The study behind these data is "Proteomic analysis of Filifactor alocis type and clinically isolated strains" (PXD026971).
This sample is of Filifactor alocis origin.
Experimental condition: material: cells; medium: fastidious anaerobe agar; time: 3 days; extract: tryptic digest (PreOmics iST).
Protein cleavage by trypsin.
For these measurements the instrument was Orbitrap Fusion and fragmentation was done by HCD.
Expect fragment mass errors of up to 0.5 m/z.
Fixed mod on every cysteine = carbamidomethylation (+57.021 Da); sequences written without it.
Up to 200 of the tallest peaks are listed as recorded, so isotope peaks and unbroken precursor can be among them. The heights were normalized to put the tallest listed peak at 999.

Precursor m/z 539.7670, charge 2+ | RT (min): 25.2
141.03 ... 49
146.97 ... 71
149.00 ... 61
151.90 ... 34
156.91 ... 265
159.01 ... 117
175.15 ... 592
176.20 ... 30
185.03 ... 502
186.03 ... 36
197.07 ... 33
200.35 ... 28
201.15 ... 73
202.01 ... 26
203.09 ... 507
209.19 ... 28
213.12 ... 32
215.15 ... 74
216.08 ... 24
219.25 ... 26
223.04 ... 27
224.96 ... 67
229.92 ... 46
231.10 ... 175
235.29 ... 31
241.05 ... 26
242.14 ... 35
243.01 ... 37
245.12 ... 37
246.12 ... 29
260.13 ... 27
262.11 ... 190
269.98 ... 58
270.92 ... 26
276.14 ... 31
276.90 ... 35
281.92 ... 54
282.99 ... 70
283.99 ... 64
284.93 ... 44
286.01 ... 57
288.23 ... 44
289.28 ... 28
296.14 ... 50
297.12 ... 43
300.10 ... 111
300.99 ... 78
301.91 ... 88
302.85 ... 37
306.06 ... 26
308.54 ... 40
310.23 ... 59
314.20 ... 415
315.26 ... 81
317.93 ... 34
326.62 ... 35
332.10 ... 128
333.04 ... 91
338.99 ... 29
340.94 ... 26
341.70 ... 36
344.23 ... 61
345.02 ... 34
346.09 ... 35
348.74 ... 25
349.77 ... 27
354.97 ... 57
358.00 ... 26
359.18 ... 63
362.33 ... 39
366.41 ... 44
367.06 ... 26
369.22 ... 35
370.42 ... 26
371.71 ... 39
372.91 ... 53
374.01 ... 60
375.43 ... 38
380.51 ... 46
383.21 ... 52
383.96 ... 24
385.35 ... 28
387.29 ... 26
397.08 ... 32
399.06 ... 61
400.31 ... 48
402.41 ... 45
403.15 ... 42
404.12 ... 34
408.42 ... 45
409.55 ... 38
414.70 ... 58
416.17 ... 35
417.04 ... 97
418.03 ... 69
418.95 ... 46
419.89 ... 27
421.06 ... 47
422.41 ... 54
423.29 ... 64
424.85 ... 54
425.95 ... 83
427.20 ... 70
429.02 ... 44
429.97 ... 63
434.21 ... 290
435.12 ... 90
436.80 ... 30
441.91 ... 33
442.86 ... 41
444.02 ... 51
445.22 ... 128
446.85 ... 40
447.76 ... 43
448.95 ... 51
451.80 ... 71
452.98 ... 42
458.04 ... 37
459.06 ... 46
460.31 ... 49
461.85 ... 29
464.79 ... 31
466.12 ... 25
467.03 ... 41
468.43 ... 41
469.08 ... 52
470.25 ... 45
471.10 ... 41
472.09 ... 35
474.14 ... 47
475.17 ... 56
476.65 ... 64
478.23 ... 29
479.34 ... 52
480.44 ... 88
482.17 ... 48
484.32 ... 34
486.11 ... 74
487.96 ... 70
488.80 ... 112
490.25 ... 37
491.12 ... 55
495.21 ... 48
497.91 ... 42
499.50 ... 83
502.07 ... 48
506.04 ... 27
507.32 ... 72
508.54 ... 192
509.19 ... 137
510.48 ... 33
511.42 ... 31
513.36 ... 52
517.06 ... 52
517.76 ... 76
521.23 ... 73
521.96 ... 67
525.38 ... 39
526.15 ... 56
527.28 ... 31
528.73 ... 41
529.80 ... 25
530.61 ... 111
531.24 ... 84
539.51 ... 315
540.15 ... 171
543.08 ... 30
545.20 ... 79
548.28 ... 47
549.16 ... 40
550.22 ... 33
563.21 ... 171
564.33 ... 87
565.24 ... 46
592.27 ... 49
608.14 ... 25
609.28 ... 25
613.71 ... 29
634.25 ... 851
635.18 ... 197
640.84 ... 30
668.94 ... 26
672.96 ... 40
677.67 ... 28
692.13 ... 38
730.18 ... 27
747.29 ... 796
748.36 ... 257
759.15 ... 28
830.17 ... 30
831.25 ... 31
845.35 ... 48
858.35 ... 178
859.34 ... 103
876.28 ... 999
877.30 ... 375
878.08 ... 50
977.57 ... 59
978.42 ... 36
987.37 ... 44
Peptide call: TTEIAETADK
Posterior probability: 99%
Modifications: none
Calculated monoisotopic mass: 1077.5190 Da
Precursor error: +0.4 ppm
Bond coverage: 6 of 9
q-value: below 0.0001
Source protein: SLH domain-containing protein (HMPREF0389_01532, D6GTU3)
Location: 850-859
Protein's organism: Filifactor alocis
Precursor neutral mass: 1077.519 Da
Residues the ladder does not order: T7-A8, D9-K10
Peak annotations: 262.11 is y2; 434.21 is y4; 563.21 is y5; 634.25 is y6; 747.29 is y7; 876.28 is y8; 203.09 is b2; 332.10 is b3; 445.22 is b4; 858.35 is y8-H2O; 185.03 is b2-H2O; 314.20 is b3-H2O; 175.15 is a2; 530.61 is p-H2O++; 435.12 is y4 iso1; 635.18 is y6 iso1; 748.36 is y7 iso1; 877.30 is y8 iso1